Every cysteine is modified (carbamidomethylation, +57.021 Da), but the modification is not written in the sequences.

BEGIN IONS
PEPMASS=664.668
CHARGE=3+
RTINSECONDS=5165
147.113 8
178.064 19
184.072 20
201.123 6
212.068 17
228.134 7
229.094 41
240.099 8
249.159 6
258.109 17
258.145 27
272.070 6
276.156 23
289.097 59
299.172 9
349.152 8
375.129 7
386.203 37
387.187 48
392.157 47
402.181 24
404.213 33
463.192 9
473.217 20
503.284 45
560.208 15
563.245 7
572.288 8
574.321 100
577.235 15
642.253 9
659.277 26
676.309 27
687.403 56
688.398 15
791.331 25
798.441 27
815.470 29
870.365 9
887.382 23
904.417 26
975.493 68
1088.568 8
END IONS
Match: NNYANVDLICQIAVQEK (very strong, 99%)
Theoretical neutral mass: 1990.9782 Da
Explained intensity: 90%
Bond coverage: 15 of 16
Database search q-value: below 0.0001
Fragment assignments: 147.113 -> y1, 212.068 -> b2-NH3, 228.134 -> internal VQ, 229.094 -> b2, 240.099 -> internal QE-H2O, 258.109 -> internal QE, 258.145 -> y2-H2O, 276.156 -> y2, 289.097 -> internal CQ, 299.172 -> internal AVQ, 349.152 -> internal NYA, 375.129 -> b3-NH3, 386.203 -> y3-H2O, 387.187 -> y3-NH3, 392.157 -> b3, 402.181 -> internal ICQ, 404.213 -> y3, 463.192 -> b4, 473.217 -> internal CQIA, 503.284 -> y4, 560.208 -> b5-NH3, 574.321 -> y5, 577.235 -> b5, 659.277 -> b6-NH3, 676.309 -> b6, 687.403 -> y6, 791.331 -> b7, 798.441 -> y7-NH3, 815.470 -> y7, 887.382 -> b8-NH3, 904.417 -> b8, 975.493 -> y8, 1088.568 -> y9

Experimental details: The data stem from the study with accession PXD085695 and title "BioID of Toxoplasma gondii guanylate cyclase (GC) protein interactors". The biological source of the sample is Toxoplasma gondii RH. Sample conditions: strain: RH; material: tachyzoites (purified from human foreskin fibroblasts); treatment: biotin 160 µM; time: 18 h; medium: D10 medium on human foreskin fibroblasts; extract: streptavidin pull-down of biotinylated proteins, on-bead trypsin digest. Digestion was done with trypsin. Source instrument: Q Exactive.